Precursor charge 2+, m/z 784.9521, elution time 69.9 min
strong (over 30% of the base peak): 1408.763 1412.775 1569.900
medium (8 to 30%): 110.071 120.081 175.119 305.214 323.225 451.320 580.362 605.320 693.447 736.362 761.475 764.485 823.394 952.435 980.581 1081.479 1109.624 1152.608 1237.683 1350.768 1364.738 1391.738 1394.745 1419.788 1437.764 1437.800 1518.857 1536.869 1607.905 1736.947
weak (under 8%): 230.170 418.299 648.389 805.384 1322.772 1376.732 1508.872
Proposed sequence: [TMTpro]-LTELYQQTIR
Estimated confidence: 90%
Mods: a TMTpro tag on the N-terminus
Elemental formula: C64[13C]7H118N16[15N]2O21
Cleavages seen: 4 of 9
Observed mass: 1567.890 Da
Order not shown by the fragments: T2-E3, Y5-I9
Labelled peaks: y(1) +R = 175.119; b(1) +[TMTpro]-L = 418.299; b(3) +TE = 648.389; b(4) +L = 761.475; cleaved tag = 305.214

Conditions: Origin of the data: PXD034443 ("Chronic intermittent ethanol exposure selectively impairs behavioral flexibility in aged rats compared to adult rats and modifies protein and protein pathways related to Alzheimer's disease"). The sample material stems from Rattus norvegicus. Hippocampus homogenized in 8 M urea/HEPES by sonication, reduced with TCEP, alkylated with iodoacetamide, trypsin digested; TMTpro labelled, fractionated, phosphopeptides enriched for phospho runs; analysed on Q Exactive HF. Sample details: material: hippocampus; time: aged (70 weeks old at start); tmt mix: ethanol gavage and water gavage rats; fraction: 9. Cleavage enzyme: trypsin. Instrument = Q Exactive HF.